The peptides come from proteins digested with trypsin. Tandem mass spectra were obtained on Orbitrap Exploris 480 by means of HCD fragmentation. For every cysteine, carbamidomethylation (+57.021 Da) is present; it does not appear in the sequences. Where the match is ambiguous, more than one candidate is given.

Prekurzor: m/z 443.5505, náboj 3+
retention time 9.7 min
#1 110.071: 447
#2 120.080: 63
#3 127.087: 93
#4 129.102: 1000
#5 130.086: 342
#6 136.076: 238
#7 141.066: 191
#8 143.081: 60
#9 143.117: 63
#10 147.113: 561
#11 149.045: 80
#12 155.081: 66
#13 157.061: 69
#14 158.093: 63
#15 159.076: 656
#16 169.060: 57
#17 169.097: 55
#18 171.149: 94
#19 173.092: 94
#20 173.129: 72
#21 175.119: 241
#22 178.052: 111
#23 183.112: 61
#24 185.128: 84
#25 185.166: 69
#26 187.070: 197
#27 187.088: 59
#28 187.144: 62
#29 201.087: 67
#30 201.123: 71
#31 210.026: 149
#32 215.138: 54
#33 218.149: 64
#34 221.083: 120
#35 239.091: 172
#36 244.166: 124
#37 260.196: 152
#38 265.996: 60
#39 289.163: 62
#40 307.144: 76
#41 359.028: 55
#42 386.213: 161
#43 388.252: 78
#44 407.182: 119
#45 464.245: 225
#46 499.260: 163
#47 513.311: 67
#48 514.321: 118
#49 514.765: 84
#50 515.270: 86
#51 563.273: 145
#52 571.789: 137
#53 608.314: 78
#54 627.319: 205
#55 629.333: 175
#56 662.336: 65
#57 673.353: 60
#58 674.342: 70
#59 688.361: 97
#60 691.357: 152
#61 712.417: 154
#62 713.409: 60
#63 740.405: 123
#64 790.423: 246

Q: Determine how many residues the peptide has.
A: Length: 11 residues.

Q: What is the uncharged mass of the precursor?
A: The m/z less the proton mass (1.00728), all multiplied by 3, is 1327.630 Da.

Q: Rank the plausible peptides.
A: DANTHVDRLCK
Confidence in the match: high

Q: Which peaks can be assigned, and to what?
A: 110.071 [H immonium], 129.102 [y1-H2O+], 130.086 [y1-NH3+], 147.113 [y1+], 159.076 [a2+], 169.060 [b2-H2O+], 187.070 [b2+], 307.144 [y2+], 464.245 [y7++], 514.765 [y8++], 515.270 [y8++ isotope], 563.273 [y9-NH3++], 571.789 [y9++], 673.353 [y5-H2O+], 691.357 [y5+], 790.423 [y6+]

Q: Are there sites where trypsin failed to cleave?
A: Missed after R8; count 1.

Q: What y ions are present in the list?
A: y1, y2, y5, y6, y7, y8 and y9.

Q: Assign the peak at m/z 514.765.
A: The peak at m/z 514.765 is y8++: the last 8 residues (THVDRLCK), charge 2+.